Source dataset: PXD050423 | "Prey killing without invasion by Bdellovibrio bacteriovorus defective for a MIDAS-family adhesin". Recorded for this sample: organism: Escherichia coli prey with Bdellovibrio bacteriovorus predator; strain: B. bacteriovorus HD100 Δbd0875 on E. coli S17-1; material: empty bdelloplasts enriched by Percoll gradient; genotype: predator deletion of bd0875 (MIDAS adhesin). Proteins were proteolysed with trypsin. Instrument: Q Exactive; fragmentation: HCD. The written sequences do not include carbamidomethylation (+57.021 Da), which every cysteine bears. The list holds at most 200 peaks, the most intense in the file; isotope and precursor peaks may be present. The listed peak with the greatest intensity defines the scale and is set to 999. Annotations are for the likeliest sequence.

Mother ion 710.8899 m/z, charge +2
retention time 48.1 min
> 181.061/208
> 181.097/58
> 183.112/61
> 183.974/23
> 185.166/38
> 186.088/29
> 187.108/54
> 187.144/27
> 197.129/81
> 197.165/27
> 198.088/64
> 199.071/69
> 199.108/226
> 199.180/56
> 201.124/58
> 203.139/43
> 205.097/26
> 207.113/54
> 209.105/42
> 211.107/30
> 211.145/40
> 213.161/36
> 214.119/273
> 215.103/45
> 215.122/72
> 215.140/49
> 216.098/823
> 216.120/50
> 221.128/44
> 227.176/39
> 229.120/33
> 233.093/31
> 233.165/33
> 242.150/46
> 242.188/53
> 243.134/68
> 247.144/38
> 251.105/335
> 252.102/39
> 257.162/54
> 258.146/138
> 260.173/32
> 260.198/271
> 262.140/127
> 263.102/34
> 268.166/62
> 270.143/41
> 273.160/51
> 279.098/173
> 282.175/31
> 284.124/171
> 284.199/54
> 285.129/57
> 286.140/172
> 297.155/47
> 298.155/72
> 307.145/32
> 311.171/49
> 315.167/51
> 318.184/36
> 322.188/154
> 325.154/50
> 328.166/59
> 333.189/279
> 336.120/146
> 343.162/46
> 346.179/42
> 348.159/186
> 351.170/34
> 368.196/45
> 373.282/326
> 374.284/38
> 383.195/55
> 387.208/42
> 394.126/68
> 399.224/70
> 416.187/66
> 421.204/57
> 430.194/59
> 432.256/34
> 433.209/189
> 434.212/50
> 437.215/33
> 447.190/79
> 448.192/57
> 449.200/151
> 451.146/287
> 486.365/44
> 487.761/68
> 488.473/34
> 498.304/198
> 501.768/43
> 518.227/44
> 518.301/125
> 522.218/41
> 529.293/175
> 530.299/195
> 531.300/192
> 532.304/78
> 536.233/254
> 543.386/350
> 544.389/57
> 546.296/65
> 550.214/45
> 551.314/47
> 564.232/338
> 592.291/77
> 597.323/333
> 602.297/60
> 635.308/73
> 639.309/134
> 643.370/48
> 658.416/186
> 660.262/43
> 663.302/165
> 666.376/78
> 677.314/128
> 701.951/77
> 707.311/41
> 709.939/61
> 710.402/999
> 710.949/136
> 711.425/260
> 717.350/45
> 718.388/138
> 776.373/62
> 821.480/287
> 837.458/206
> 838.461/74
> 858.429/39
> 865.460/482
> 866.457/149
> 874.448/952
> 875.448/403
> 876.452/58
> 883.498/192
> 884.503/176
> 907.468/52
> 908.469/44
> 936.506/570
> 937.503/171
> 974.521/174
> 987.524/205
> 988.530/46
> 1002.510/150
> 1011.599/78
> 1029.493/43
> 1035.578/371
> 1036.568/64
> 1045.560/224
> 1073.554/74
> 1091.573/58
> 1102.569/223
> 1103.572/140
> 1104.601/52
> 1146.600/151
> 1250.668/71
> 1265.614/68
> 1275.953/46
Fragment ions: y2 at 260.198; y3 at 373.282; y4 at 486.365; y5 at 543.386; y6 at 658.416; y7 at 821.480; y8 at 936.506; y9 at 1035.578; y11 at 1250.668; b3 at 258.146; y2-H2O at 242.188; y10-NH3 at 1146.600; b4-H2O at 368.196; y3 isotope at 374.284; y5 isotope at 544.389; y8 isotope at 937.503
Candidates:
1) AVSQVDYDGIILK (firm)
Calculated monoisotopic mass: 1419.7609 Da | Cleavages seen: 10 of 12 | Residues the ladder does not order: A1-V2, L12-K13